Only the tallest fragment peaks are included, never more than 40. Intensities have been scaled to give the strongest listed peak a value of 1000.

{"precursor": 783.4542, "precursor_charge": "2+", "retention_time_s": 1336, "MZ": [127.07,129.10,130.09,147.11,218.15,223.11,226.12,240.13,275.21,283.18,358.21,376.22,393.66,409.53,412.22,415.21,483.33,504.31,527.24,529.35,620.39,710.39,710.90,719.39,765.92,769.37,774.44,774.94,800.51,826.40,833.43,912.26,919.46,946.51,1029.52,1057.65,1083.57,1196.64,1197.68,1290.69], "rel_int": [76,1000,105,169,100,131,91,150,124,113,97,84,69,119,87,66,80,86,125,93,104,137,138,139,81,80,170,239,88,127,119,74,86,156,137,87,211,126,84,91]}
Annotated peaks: 147.11 -> y1, 376.22 -> y3, 504.31 -> y4, 833.43 -> y7, 946.51 -> y8, 1083.57 -> y9, 1196.64 -> y10, 719.39 -> y12^2, 483.33 -> b4, 620.39 -> b5, 710.39 -> b12^2, 129.10 -> y1-18, 130.09 -> y1-17, 358.21 -> y3-18, 710.90 -> y12-17^2, 240.13 -> b2-17, 774.44 -> prec-18^2, 774.94 -> prec-17^2
Sequences that fit:
* KQLLHLAEEKQTK	99%
Modifications: none | Elemental formula: C69H120N20O21 | Theoretical neutral mass: 1564.8937 Da | Precursor error: +0.1 ppm | Bond coverage: 8 of 12 | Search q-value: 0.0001 | Taxon: Mus musculus | Residues whose order the peaks leave open: Q2-L3, A7-E9, Q11-T12

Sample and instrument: Sample organism: Mus musculus. The study asks which proteins bind ARAF in NRAS-mutated mouse melanoma cells. Endogenous ARAF was immunoprecipitated from ARAF-only cells (BRAF and CRAF double knockout, 5 replicates) and from control cells with shRNA knockdown of ARAF (4 replicates). The immune complexes were compared by label-free quantitative LC-MS/MS. NP40 lysis; anti-ARAF immunoprecipitation with protein-A magnetic beads; on-bead trypsin/LysC digestion; C18 StageTip desalting; nanoLC on a 50 cm C18 column; Q Exactive HF-X, data-dependent top-20 HCD, label-free. Recorded for this sample: strain: NRAS-mutated mouse melanoma cells; material: cultured melanoma cells; medium: HAM F-12 with 10% fetal bovine serum; extract: anti-ARAF immunoprecipitation, on-bead tryptic digest. Protein cleavage by trypsin. How were the spectra acquired? On Q Exactive HF-X, using HCD.